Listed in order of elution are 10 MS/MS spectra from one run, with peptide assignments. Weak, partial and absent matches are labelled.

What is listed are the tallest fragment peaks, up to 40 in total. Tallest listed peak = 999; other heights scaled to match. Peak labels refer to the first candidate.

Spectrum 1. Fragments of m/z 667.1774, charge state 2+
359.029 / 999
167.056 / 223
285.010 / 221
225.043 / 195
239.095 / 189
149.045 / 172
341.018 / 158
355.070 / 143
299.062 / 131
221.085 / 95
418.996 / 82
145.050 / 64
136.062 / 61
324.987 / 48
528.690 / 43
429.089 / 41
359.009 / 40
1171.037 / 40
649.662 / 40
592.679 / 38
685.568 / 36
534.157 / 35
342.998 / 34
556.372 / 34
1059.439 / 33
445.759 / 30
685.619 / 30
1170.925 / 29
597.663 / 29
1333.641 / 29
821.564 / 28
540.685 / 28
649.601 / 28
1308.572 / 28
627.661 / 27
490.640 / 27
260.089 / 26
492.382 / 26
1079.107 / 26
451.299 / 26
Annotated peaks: nothing assigned
Proposed sequence: unidentified
Neutral mass: 1332.340 Da

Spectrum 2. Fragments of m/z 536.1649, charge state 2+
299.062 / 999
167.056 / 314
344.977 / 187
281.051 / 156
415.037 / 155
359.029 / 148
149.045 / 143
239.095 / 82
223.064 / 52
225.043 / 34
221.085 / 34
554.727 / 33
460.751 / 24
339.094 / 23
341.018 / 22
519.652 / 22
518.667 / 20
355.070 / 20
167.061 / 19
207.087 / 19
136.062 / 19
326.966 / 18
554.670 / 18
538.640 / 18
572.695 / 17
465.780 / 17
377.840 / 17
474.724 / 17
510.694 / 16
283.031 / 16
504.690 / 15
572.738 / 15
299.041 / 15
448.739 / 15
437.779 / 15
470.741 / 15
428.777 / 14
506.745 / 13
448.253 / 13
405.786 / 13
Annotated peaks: nothing assigned
Proposed sequence: unidentified
Neutral mass: 1070.315 Da

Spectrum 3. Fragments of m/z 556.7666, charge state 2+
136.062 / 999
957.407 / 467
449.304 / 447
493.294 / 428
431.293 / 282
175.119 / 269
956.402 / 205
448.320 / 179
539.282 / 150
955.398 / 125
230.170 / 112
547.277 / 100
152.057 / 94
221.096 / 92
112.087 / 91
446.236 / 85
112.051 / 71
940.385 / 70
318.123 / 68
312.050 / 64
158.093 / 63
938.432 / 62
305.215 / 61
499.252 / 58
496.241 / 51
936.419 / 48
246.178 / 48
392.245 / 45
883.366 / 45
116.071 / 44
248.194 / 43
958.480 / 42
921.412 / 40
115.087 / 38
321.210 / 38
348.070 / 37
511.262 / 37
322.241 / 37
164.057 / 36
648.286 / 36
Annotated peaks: nothing assigned
Proposed sequence: no reliable match
Neutral mass: 1111.519 Da

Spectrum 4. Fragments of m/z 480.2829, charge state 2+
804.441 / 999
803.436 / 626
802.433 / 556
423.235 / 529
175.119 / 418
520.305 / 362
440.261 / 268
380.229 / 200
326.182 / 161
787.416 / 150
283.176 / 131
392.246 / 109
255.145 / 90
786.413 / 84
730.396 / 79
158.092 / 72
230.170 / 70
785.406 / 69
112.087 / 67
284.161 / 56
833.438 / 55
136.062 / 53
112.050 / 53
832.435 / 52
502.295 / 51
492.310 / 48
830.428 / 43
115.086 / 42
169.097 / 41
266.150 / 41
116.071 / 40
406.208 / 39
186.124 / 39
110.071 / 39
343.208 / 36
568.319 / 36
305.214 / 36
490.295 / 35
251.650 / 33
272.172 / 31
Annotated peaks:
- y(4)-17, 423.235
- y(1), 175.119
- b(3), 520.305
- y(4), 440.261
- y(3)-17, 326.182
- b(1), 392.246
- y(1)-17, 158.092
- imm. R-17, 112.087
- b(3)-18, 502.295
- a(3), 492.310
- APP internal, 266.150
- y(3), 343.208
- y(6), 568.319
- tag ion, 305.214
Proposed sequence: (+304.21)-SGAPPAR (doubtful)
Neutral mass: 958.551 Da

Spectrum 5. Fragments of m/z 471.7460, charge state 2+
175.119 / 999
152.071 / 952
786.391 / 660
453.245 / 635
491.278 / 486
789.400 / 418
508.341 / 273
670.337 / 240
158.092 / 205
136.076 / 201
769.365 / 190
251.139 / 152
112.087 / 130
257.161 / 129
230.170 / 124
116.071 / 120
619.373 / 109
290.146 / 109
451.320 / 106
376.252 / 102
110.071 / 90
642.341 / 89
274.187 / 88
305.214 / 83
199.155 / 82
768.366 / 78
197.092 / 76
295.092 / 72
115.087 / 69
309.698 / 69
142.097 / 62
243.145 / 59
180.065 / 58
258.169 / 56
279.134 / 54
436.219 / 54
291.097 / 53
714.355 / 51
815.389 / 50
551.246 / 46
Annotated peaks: nothing assigned
Proposed sequence: unknown
Neutral mass: 941.477 Da

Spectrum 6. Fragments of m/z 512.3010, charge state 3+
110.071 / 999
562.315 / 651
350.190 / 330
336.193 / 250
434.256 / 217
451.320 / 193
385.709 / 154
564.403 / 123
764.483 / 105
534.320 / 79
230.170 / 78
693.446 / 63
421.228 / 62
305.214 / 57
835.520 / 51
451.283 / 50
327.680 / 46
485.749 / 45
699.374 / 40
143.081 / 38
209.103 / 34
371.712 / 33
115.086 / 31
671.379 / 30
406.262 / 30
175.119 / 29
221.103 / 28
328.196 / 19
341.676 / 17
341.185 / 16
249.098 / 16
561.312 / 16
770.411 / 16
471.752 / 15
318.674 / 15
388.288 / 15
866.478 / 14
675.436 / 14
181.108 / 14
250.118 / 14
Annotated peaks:
- imm. H, 110.071
- b(2), 562.315
- b(3)^2, 350.190
- b(1), 434.256
- y(1), 451.320
- b(4)^2, 385.709
- y(2), 564.403
- y(4), 764.483
- a(2), 534.320
- y(3), 693.446
- b(5)^2, 421.228
- tag ion, 305.214
- y(5), 835.520
- b(6)^2, 485.749
- b(3), 699.374
- AA internal, 143.081
- HA internal, 209.103
- AA-28 internal, 115.086
- a(3), 671.379
- a(1), 406.262
- b(3)-17^2, 341.676
- b(3)-18^2, 341.185
- b(4), 770.411
- y(3)-18, 675.436
- HA-28 internal, 181.108
Proposed sequence: (+304.21)-EQHAAELK(+304.21) picked at isotope +1 (fairly confident)
Modified residues: a TMTpro tag on the N-terminus and a TMTpro tag on K8
Calculated mass: 1532.8808 Da
Neutral mass: 1533.881 Da (M+1 peak)

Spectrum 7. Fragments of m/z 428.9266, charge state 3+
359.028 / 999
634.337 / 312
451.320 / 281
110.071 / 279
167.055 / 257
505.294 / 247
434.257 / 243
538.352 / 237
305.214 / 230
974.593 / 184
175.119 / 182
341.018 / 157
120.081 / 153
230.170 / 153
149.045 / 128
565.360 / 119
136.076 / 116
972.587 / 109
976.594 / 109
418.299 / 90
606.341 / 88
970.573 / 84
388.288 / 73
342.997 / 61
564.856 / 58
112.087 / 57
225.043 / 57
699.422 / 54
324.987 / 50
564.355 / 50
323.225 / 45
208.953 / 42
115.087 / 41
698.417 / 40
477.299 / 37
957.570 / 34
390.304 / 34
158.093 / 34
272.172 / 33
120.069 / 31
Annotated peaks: nothing assigned
Proposed sequence: unidentified
Neutral mass: 1283.758 Da

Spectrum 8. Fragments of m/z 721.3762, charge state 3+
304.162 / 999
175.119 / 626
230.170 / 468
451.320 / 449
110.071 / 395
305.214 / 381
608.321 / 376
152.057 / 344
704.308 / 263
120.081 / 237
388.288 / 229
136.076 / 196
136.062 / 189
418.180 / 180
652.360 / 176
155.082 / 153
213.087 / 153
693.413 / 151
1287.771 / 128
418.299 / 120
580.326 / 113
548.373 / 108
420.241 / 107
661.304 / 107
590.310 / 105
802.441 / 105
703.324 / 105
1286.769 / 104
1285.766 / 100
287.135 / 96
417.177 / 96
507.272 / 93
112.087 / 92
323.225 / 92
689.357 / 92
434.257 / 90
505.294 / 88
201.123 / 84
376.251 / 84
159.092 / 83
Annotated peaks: nothing assigned
Proposed sequence: unknown
Neutral mass: 2161.107 Da

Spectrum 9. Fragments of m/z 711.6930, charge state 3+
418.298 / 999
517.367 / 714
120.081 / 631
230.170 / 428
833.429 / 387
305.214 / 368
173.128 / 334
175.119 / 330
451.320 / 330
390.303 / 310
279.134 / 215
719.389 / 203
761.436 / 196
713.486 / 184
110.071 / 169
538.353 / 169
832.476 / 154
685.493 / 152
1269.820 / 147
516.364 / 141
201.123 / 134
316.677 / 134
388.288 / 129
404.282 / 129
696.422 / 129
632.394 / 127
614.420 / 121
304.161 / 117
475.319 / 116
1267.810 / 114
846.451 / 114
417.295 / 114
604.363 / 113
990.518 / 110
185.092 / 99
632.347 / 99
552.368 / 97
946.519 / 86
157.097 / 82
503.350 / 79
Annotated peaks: nothing assigned
Proposed sequence: not identified
Neutral mass: 2132.057 Da

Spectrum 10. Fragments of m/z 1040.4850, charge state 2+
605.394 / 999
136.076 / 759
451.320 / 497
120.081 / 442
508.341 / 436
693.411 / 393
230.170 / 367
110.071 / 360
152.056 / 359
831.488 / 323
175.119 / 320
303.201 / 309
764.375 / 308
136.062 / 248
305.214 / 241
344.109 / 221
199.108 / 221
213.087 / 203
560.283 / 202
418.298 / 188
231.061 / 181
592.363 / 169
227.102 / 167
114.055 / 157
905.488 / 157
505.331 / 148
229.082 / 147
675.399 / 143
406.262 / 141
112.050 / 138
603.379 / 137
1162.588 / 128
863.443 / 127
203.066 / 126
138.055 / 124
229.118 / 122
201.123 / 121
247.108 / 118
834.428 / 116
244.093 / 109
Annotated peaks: nothing assigned
Proposed sequence: not identified
Neutral mass: 2078.955 Da

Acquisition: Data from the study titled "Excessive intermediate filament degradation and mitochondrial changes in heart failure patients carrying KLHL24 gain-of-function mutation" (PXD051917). The sample is from Homo sapiens. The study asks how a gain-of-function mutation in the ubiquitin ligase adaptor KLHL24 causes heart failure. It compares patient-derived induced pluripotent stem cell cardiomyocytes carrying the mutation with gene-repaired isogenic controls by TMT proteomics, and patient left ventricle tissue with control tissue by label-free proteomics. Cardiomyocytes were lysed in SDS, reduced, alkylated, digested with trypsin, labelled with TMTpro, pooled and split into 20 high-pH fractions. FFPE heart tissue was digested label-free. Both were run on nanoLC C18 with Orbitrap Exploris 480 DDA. Digestion of the proteins employed trypsin. Note that the data were acquired on Orbitrap Exploris 480 with HCD fragmentation.